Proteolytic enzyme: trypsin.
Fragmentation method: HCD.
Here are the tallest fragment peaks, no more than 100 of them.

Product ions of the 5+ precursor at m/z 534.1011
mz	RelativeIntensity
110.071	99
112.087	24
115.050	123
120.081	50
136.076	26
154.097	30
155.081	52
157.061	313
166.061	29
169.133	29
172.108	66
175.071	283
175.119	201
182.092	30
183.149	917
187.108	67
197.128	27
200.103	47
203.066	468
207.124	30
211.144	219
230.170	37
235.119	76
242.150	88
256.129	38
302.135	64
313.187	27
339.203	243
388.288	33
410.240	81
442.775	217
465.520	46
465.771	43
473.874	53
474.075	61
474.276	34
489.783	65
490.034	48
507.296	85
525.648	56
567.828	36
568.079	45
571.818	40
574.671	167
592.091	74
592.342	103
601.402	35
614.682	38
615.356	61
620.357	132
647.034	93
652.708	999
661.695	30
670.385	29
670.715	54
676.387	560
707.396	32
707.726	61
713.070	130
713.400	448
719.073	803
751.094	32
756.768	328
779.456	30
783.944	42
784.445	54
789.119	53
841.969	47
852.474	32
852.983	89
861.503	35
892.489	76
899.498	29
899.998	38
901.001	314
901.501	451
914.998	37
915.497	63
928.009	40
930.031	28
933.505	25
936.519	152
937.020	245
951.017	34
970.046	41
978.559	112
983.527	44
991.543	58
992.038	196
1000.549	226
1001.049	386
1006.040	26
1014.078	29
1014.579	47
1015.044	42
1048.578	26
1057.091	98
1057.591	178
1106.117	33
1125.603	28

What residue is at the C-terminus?
The residue is arginine (R).

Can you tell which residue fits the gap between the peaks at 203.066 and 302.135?
The step is 99.069; valine (V) has residue mass 99.068 and matches it.

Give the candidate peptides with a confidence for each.
SDVPIQAPHFK[+304.2071]EELRNLNVR, 99%

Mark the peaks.
110.071 -> H immonium; 112.087 -> R-NH3 immonium; 120.081 -> F immonium; 169.133 -> internal-VP-CO; 172.108 -> internal-QA-CO; 175.071 -> a2+; 175.119 -> y1+; 183.149 -> internal-PI-CO; 197.128 -> internal-VP; 200.103 -> internal-QA; 203.066 -> b2+; 207.124 -> internal-PH-CO; 211.144 -> internal-PI; 235.119 -> internal-PH; 242.150 -> internal-IQ; 302.135 -> b3+; 313.187 -> internal-IQA; 339.203 -> internal-PIQ; 410.240 -> internal-PIQA; 442.775 -> y7++; 473.874 -> y17^5; 474.075 -> y17^5 M+1; 474.276 -> y17^5 M+2; 507.296 -> y8++; 525.648 -> y10+++; 571.818 -> y9++; 574.671 -> y11+++; 615.356 -> y5+; 620.357 -> y12+++; 652.708 -> y13+++; 676.387 -> y14+++; 719.073 -> y15+++; 756.768 -> y16+++; 779.456 -> y10-NH3++; 789.119 -> y17+++; 852.983 -> y11-NH3++; 861.503 -> y11++; 930.031 -> y12++; 970.046 -> y13-NH3++; 978.559 -> y13++; 1014.078 -> y14++; 1014.579 -> y14++ M+1; 1125.603 -> y9-NH3+